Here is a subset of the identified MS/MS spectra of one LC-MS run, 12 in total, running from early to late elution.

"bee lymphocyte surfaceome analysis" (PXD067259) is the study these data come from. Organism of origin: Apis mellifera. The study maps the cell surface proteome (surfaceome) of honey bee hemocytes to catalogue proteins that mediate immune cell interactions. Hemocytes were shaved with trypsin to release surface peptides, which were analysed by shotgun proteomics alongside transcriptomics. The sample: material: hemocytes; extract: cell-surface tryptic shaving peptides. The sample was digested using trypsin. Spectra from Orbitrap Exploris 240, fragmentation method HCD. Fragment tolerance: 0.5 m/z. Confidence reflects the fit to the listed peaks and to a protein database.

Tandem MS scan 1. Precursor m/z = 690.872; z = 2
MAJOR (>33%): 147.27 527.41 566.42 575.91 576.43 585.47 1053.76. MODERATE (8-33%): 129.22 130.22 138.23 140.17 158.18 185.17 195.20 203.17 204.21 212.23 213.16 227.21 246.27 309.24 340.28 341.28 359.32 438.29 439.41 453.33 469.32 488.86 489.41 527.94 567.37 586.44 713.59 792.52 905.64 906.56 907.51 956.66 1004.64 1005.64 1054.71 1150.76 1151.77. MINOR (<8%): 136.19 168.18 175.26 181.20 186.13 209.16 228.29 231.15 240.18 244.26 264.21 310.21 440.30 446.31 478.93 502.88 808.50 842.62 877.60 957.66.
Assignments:
147.27 → y1
246.27 → y2
359.32 → y3
585.47 → y5
713.59 → y6
842.62 → y7
956.66 → y8
478.93 → y8++
1053.76 → y9
527.41 → y9++
1150.76 → y10
575.91 → y10++
231.15 → b2
129.22 → y1-H2O
341.28 → y3-H2O
213.16 → b2-H2O
1004.64 → b9-H2O
203.17 → a2
586.44 → y5 13C
957.66 → y8 13C
1005.64 → b9-H2O 13C
1054.71 → y9 13C
1151.77 → y10 13C
Sequence: ETPPNEKPEIVK
How sure: very strong

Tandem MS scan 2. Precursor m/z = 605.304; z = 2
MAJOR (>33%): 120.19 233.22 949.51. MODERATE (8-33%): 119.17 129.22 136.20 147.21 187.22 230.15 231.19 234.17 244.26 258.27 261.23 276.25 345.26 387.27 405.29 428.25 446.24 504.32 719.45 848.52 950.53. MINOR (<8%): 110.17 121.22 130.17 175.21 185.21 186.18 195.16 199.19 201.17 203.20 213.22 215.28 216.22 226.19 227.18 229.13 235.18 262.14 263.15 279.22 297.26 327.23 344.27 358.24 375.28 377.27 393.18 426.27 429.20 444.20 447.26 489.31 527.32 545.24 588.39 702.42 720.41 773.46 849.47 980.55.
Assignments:
147.21 → y1
276.25 → y2
405.29 → y3
504.32 → y4
719.45 → y6
848.52 → y7
949.51 → y8
261.23 → b2
129.22 → y1-H2O
258.27 → y2-H2O
387.27 → y3-H2O
702.42 → y6-NH3
244.26 → b2-NH3
344.27 → b3-H2O
345.26 → b3-NH3
233.22 → a2
720.41 → y6 13C
849.47 → y7 13C
950.53 → y8 13C
Sequence: FITENTVEEK
How sure: very strong

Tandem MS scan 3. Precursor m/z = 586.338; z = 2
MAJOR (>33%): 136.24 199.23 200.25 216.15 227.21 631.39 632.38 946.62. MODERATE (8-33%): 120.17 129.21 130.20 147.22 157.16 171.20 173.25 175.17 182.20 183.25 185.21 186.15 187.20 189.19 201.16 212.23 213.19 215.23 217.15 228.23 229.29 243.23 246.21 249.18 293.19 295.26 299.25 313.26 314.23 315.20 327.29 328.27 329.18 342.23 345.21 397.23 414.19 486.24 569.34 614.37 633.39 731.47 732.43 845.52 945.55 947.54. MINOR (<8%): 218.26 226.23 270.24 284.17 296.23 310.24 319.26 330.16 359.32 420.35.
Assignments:
147.22 → y1
319.26 → y3
420.35 → y4
631.39 → y6
945.55 → y9
227.21 → b2
328.27 → b3
129.21 → y1-H2O
614.37 → y6-NH3
310.24 → b3-H2O
199.23 → a2
Sequence: LITNVPNTTAK
How sure: very strong

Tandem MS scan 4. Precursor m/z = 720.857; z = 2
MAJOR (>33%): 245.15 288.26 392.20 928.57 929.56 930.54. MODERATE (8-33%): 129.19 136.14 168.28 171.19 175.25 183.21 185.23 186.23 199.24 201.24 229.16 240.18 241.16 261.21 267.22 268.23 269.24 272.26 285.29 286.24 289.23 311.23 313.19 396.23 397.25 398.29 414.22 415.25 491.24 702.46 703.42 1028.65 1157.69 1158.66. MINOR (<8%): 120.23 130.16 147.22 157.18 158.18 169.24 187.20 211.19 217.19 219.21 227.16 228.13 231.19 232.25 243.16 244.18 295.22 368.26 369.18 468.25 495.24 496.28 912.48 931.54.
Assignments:
175.25 → y1
288.26 → y2
702.46 → y6
928.57 → y8
186.23 → b2
285.29 → b3
414.22 → b4
157.18 → y1-H2O
168.28 → b2-H2O
267.22 → b3-H2O
268.23 → b3-NH3
396.23 → b4-H2O
495.24 → b5-H2O
496.28 → b5-NH3
Sequence: QGVEVPEGQNDLR
How sure: very strong

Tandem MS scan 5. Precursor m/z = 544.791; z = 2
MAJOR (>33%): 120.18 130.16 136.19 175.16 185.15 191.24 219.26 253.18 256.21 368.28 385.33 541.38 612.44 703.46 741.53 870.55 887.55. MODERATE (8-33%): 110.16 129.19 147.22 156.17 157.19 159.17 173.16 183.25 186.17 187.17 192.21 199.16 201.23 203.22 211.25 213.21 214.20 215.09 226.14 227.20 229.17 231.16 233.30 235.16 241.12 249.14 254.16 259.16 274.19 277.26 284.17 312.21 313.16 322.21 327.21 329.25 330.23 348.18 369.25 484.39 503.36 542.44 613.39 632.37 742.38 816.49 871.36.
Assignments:
175.16 → y1
385.33 → y3
484.39 → y4
541.38 → y5
612.44 → y6
741.53 → y7
870.55 → y8
219.26 → b2
348.18 → b3
157.19 → y1-H2O
201.23 → b2-H2O
330.23 → b3-H2O
191.24 → a2
120.18 → imm. F
542.44 → y5 13C
613.39 → y6 13C
742.38 → y7 13C
871.36 → y8 13C
Sequence: AFEEAGVPIR
How sure: very strong

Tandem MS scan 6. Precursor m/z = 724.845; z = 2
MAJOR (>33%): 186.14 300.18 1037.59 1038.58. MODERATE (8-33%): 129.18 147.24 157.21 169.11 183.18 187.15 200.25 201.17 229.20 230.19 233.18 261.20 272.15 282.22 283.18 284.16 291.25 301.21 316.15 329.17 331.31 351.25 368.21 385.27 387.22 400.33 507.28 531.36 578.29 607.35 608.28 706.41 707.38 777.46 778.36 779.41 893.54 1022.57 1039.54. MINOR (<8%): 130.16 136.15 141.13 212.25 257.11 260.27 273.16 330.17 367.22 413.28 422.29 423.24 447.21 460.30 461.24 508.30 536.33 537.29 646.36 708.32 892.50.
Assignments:
147.24 → y1
291.25 → y3
422.29 → y4
536.33 → y5
607.35 → y6
706.41 → y7
892.50 → y8
157.21 → b2
272.15 → b3
329.17 → b4
400.33 → a5
129.18 → a2 or y1-H2O
Sequence: VGDGVEWVANMGSK
How sure: strong

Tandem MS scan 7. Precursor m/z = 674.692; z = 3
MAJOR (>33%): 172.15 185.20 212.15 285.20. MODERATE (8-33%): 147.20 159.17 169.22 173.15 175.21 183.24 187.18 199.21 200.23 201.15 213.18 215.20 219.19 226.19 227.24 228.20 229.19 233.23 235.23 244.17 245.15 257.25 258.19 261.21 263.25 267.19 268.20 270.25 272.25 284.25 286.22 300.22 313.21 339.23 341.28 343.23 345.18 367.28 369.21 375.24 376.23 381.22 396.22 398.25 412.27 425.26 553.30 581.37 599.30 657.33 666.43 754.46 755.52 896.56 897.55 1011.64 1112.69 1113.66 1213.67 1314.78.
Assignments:
175.21 → y1
425.26 → y3
553.30 → y4
666.43 → y5
896.56 → y7
1112.69 → y9
1213.67 → y10
1314.78 → y11
172.15 → b2
285.20 → b3
270.25 → y2-H2O
754.46 → y13-H2O++
267.19 → b3-H2O
268.20 → b3-NH3
257.25 → a3
398.25 → b4 or y6++
1011.64 → y8 or b10
897.55 → y7 13C
1113.66 → y9 13C
Sequence: NGLLVPNTTTDTELQHIR
How sure: very strong

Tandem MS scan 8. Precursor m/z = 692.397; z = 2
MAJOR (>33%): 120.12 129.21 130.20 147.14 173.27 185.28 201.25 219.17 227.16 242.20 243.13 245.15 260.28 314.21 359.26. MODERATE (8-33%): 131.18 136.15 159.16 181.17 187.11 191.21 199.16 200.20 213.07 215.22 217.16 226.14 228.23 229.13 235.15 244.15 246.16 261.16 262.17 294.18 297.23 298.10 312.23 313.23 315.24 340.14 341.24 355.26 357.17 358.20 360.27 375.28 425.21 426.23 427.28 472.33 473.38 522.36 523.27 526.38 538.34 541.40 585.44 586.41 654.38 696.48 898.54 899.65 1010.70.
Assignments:
147.14 → y1
260.28 → y2
359.26 → y3
472.33 → y4
585.44 → y5
898.54 → y8
245.15 → b2
358.20 → b3
129.21 → y1-H2O
242.20 → y2-H2O
696.48 → y6-NH3
227.16 → b2-H2O
340.14 → b3-H2O
654.38 → b6-NH3
217.16 → a2
Sequence: EDLQNAQLLVIK
How sure: very strong

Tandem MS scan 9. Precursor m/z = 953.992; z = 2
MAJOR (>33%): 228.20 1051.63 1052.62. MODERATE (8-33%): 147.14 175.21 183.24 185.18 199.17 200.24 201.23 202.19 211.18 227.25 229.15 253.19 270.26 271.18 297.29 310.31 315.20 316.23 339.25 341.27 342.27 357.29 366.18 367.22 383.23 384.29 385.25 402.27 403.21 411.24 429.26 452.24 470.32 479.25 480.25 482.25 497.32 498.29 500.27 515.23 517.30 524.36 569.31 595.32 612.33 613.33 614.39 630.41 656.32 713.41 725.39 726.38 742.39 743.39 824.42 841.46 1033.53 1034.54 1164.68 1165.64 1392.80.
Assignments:
147.14 → y1
310.31 → y2
482.25 → y4
569.31 → y5
656.32 → y6
713.41 → y7
841.46 → y8
1051.63 → y10
1164.68 → y11
1392.80 → y13
228.20 → b2
315.20 → b3
402.27 → b4
515.23 → b5
630.41 → b6
824.42 → y8-NH3
1033.53 → y10-H2O
211.18 → b2-NH3
297.29 → b3-H2O
384.29 → b4-H2O
497.32 → b5-H2O
498.29 → b5-NH3
612.33 → b6-H2O
613.33 → b6-NH3
725.39 → b7-H2O
1052.62 → y10 13C
1165.64 → y11 13C
Sequence: LNSSIDIIPLQGSSGDYK
How sure: very strong

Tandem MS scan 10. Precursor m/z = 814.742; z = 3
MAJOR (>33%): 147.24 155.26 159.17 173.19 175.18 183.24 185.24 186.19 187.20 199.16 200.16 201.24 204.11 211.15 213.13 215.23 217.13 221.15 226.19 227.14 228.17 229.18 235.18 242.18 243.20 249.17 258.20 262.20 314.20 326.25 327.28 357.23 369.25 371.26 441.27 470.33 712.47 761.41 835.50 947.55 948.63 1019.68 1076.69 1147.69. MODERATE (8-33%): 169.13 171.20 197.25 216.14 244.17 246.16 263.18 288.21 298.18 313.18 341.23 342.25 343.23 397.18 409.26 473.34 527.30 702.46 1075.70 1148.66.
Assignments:
175.18 → y1
761.41 → y6
947.55 → y8
1075.70 → y9
229.18 → b2
201.24 → a2
314.20 → a3
Sequence: EVLSSNNEVNPLAQSVEDLQTR
How sure: strong

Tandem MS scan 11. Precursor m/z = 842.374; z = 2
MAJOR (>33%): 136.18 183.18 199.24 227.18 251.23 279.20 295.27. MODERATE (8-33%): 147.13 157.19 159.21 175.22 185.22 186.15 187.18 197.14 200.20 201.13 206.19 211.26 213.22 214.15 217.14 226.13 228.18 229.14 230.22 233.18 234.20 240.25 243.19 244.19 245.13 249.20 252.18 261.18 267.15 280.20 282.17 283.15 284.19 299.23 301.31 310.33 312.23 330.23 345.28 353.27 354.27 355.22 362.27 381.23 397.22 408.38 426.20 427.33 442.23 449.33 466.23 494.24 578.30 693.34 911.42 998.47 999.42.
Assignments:
147.13 → y1
362.27 → y3
449.33 → y4
578.30 → y5
693.34 → y6
911.42 → y8
998.47 → y9
279.20 → b2
426.20 → b3
345.28 → y3-NH3
261.18 → b2-H2O
251.23 → a2
999.42 → y9 13C
Sequence: MFFFLSSMDESNTK
How sure: very strong

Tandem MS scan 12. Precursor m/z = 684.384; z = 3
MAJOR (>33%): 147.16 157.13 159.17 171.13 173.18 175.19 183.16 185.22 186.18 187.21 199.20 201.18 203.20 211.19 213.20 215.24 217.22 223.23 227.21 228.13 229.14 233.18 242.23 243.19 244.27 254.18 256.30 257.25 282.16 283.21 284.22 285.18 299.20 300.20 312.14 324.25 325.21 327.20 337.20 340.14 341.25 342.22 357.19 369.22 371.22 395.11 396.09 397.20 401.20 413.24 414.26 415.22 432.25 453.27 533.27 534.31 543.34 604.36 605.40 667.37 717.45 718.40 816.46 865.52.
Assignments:
175.19 → y1
432.25 → y4
533.27 → y5
604.36 → y6
717.45 → y7
816.46 → y8
213.20 → b2
300.20 → b3
413.24 → b4
865.52 → b8
157.13 → y1-H2O
Sequence: DPSLPLLELQEVIATISGR
How sure: very strong